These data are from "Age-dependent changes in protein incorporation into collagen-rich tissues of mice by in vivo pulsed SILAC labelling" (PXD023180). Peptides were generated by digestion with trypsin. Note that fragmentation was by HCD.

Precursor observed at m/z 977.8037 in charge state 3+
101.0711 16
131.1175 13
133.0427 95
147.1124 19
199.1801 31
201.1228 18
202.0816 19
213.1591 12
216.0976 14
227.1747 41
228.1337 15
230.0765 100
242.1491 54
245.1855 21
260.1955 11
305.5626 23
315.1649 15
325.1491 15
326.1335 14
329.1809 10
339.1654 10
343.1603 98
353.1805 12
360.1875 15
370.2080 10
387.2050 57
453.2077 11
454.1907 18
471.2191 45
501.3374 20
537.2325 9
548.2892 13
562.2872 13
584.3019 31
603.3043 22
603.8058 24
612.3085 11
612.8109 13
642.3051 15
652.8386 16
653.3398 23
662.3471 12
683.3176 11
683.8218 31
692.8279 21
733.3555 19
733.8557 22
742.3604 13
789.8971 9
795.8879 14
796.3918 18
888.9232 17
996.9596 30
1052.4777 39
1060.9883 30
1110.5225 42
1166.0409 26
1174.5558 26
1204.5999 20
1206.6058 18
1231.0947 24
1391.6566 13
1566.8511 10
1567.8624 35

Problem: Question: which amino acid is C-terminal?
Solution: Lysine (K)

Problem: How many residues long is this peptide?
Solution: The peptide is 26 residues long.

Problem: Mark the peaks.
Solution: y1 (147.1124) | y2 (260.1955) | y4 (501.3374) | y6^2+ (360.1875) | y10 (1204.5999) | y14^2+ (795.8879) | y16^2+ (888.9232) | y18^2+ (996.9596) | y19^2+ (1060.9883) | y20^2+ (1110.5225) | y21^2+ (1174.5558) | y22^2+ (1231.0947) | b2 (230.0765) | b3 (343.1603) | b4 (471.2191) | b5 (584.3019) | y19-NH3^2+ (1052.4777) | y21-NH3^2+ (1166.0409) | b3-H2O (325.1491) | b3-NH3 (326.1335) | b4-H2O (453.2077) | b4-NH3 (454.1907) | a2 (202.0816) | a3 (315.1649) | int(LI-CO) (199.1801) | int(SL) (201.1228) | int(QS) (216.0976) | int(LI) (227.1747) | int(QV) (228.1337) | int(LQ) (242.1491) | int(QLQ) (370.2080) | imm(Q) (101.0711) | y14^2+ isotope (796.3918)

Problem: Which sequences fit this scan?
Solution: NDLQLQVQSEADSLADAEERCDQLIK, almost certain, 99%

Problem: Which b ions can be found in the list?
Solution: b2, b3, b4 and b5.